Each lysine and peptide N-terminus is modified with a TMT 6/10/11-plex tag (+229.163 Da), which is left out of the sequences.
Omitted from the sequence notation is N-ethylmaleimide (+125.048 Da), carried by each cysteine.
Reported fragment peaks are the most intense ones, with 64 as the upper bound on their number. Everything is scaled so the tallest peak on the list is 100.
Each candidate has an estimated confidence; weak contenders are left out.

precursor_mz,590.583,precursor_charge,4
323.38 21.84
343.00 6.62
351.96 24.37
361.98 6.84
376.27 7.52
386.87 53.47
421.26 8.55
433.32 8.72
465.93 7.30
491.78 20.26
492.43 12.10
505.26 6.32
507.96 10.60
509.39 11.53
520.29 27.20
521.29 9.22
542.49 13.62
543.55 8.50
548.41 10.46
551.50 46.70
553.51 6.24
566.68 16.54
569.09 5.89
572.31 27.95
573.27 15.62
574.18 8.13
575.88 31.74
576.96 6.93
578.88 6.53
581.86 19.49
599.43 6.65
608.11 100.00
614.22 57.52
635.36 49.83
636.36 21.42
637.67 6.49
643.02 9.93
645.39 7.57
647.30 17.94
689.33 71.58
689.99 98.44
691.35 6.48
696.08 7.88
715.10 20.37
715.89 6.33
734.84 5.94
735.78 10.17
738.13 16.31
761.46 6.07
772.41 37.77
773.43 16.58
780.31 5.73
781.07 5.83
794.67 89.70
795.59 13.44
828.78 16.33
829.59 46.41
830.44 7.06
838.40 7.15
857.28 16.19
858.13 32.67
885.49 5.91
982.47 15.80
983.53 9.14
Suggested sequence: KACQSIYPLHDVFVR
Est. probability: 0.99
Runners-up: nothing close
Monoisotopic mass: 2358.2924 Da
Peptide ends: one end was not made by the enzyme
Residues the ladder does not order: K1-Q4, F13-R15
What each peak is: y6^2+ (386.87) | y3 (421.26) | y8^2+ (491.78) | b4^2+ (507.96) | y4 (520.29) | y4 iso1 (521.29) | b5^2+ (551.50) | b10^3+ (575.88) | b6^2+ (608.11) | b11^3+ (614.22) | y5 (635.36) | y5 iso1 (636.36) | b12^3+ (647.30) | b7^2+ (689.33) | b8^2+ (738.13) | y6 (772.41) | y6 iso1 (773.43) | b9^2+ (794.67) | y7 (885.49) | y8 (982.47) | y8 iso1 (983.53)

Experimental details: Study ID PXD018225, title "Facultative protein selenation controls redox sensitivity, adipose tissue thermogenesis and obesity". organism=Mus musculus. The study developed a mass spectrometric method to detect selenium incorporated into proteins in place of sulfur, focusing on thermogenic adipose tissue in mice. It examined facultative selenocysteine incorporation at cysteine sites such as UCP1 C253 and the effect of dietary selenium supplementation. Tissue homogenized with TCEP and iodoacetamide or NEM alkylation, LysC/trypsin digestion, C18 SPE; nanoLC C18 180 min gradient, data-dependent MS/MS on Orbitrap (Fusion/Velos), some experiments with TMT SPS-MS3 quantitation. Digested with trypsin. Instrument = LTQ Orbitrap Velos; fragmentation = CID. Fragment m/z values are accurate only to about 0.5.